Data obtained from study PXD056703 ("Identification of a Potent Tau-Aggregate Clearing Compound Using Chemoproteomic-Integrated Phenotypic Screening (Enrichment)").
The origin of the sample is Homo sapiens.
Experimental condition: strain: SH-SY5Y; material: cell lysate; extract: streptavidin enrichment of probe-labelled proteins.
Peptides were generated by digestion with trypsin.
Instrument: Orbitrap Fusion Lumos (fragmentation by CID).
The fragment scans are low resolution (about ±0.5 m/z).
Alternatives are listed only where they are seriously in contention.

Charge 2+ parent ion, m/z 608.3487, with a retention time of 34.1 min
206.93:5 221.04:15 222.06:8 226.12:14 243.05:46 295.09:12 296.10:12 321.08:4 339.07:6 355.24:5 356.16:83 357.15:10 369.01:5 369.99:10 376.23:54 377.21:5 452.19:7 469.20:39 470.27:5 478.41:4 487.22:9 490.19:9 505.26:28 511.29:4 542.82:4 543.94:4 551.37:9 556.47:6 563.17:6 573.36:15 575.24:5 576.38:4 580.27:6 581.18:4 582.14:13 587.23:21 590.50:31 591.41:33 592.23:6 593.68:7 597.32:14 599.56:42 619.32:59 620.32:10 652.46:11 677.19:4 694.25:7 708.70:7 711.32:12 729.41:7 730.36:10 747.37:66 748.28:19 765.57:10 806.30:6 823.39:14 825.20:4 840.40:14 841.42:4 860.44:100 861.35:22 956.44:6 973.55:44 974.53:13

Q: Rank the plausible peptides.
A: NQILQNEK[+229.1629] - 99%

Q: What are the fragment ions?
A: 376.23 y1, 505.26 y2, 619.32 y3, 747.37 y4, 860.44 y5, 973.55 y6, 551.37 y7^2, 243.05 b2, 356.16 b3, 469.20 b4, 597.32 b5, 711.32 b6, 840.40 b7, 729.41 y4-H2O, 730.36 y4-NH3, 956.44 y6-NH3, 226.12 b2-NH3, 339.07 b3-NH3, 452.19 b4-NH3, 580.27 b5-NH3, 694.25 b6-NH3, 823.39 b7-NH3, 487.22 y2-H2O or y6^2, 599.56 prec-H2O^2, 357.15 b3+i, 377.21 y1+i, 470.27 b4+i, 620.32 y3+i, 748.28 y4+i, 841.42 b7+i, 861.35 y5+i, 974.53 y6+i